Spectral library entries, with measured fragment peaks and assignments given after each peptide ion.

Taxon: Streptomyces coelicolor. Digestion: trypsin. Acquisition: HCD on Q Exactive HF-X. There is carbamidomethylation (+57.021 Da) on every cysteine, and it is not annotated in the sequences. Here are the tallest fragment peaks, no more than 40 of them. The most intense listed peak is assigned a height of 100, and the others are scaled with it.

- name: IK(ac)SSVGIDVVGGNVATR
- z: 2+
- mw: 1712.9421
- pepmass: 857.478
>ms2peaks
126.091 : 58 "immonium K(ac)-17"
128.621 : 4
131.118 : 8
143.118 : 4 "immonium K(ac)"
175.119 : 10 "y1"
199.108 : 4
258.144 : 11 "internal K(ac)S"
267.169 : 8 "b2-17"
276.166 : 5 "y2"
284.196 : 67 "b2"
286.139 : 5 "internal GID"
327.167 : 4 "internal K(ac)SS-18"
345.176 : 4 "internal K(ac)SS"
347.203 : 9 "y3"
353.218 : 5 "b3-18"
355.160 : 4
371.229 : 28 "b3"
422.239 : 5
426.235 : 12
440.249 : 15 "b4-18"
444.244 : 6 "internal K(ac)SSV"
446.272 : 4 "y4"
458.260 : 6 "b4"
529.337 : 5 "a5"
539.319 : 9 "b5-18"
557.328 : 5 "b5"
596.346 : 4 "b6-18"
614.352 : 4 "b6"
617.337 : 8 "y6"
674.358 : 46 "y7"
773.426 : 37 "y8"
872.494 : 31 "y9"
987.521 : 59 "y10"
1100.604 : 19 "y11"
1157.626 : 100 "y12"
1159.615 : 4
1256.696 : 19 "y13"
1343.726 : 19 "y14"
1412.740 : 4 "y15-18"
1430.758 : 65 "y15"
$$$$
P(correct): 99%

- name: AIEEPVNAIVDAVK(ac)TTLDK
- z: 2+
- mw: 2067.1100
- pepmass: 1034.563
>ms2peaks
107.967 : 19
120.081 : 20
126.091 : 33 "immonium K(ac)-17"
129.102 : 17 "y1-18"
157.133 : 85 "a2"
163.111 : 16
169.133 : 35 "internal PV-28"
175.119 : 17
185.128 : 100 "b2"
197.128 : 28 "internal PV"
241.081 : 18 "internal EE-18"
248.181 : 14
259.091 : 45 "internal EE"
262.139 : 19 "y2"
299.172 : 19 "internal NAI"
311.171 : 46 "internal PVN"
314.171 : 59 "b3"
356.146 : 16 "internal EEP"
382.208 : 62 "internal PVNA"
443.211 : 30 "b4"
476.271 : 24 "y4"
493.240 : 20
495.295 : 23 "internal PVNAI"
577.322 : 40 "y5"
683.344 : 18
747.425 : 48 "y6"
813.458 : 19 "y15(2+)"
824.411 : 17 "b8"
846.496 : 19 "y7"
891.504 : 17
917.531 : 33 "y8"
1032.556 : 57 "y9"
1038.491 : 23
1039.508 : 16
1131.624 : 95 "y10"
1244.709 : 58 "y11"
1315.750 : 27 "y12"
1429.786 : 36 "y13"
1625.916 : 38 "y15"
1626.907 : 43 "y15 M+1"
$$$$
P(correct): 99%